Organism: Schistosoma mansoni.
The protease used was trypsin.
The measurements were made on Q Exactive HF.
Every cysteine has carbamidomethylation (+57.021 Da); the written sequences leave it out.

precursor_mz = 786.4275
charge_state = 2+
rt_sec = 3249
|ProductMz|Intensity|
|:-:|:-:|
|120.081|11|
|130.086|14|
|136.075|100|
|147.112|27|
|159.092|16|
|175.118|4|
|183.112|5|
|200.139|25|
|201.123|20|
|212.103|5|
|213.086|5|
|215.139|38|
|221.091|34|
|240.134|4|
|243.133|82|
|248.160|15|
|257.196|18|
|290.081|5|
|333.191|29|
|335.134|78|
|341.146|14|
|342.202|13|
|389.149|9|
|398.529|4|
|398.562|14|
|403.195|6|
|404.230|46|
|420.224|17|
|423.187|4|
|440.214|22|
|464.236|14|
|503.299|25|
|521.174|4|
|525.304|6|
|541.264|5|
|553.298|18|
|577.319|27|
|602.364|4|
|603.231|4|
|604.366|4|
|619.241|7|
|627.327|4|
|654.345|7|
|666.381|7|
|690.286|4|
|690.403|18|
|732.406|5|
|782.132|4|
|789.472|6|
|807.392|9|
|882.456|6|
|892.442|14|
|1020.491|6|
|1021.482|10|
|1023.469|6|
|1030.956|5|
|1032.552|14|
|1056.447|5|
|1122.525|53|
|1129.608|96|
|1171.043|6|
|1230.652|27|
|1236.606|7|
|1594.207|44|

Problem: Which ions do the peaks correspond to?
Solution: {"y1 +K": 147.112, "y2 +T": 248.160, "y4 +TD": 464.236, "y5 +I": 577.319, "y6 +I": 690.403, "y7 +V": 789.472, "y9 +NE": 1032.552, "y10 +P": 1129.608, "y11 +T": 1230.652, "b2 +LE": 243.133, "b3 +V": 342.202, "b6 +TPN": 654.345, "b8 +EV": 882.456, "y1-NH3": 130.086, "a2": 215.139, "int. PNE": 341.146, "int. PNEV": 440.214, "int. PNEVI": 553.298, "int. PNEVII": 666.381}

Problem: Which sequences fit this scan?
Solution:
1. LEVTPNEVIITDTK: 0.99
Further peaks fit a co-eluting peptide: YGNITECEVVAWK, charge 2, m/z 784.87; its peaks: b2 221.091, y2 333.191, b3 335.134, y3 404.230, y4 503.299, y5 602.364